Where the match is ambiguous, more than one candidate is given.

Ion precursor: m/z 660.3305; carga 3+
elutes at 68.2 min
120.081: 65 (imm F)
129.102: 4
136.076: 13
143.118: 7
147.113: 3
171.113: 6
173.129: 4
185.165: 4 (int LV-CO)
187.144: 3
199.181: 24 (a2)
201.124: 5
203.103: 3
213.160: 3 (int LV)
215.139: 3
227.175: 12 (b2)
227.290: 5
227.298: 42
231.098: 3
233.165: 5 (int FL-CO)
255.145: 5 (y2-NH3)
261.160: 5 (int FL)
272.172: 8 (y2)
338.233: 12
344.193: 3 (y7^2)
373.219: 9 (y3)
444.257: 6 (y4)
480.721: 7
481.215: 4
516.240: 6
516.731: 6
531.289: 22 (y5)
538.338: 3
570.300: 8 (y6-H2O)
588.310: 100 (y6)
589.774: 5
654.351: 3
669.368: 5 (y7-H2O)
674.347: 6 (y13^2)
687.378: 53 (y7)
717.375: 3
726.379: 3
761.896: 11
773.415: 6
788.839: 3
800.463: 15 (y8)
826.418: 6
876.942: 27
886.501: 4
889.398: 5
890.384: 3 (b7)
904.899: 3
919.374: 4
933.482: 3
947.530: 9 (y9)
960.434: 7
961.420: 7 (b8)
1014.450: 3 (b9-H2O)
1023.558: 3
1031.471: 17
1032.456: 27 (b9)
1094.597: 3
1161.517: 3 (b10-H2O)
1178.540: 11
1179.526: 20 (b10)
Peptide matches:
1. LLEM[Oxidation]EEQ[Deamidated]AAFLVGSATPR, strong
Theoretical neutral mass: 1977.9717 Da; Precursor mass error: -1.0 ppm; From protein: Amine oxidase [copper-containing] 3 (AOC3, Q16853); Location: 568-585; Organism: Homo sapiens; Measured neutral mass: 1977.970 Da

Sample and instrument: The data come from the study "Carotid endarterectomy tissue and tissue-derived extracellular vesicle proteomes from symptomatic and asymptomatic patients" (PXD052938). Organism: Homo sapiens. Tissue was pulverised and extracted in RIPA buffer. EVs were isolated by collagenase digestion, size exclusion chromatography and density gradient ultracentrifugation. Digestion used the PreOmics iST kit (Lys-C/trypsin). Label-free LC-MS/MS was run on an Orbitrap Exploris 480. The protein sample was treated with trypsin for digestion. Which instrument and fragmentation? Orbitrap Exploris 480 and HCD.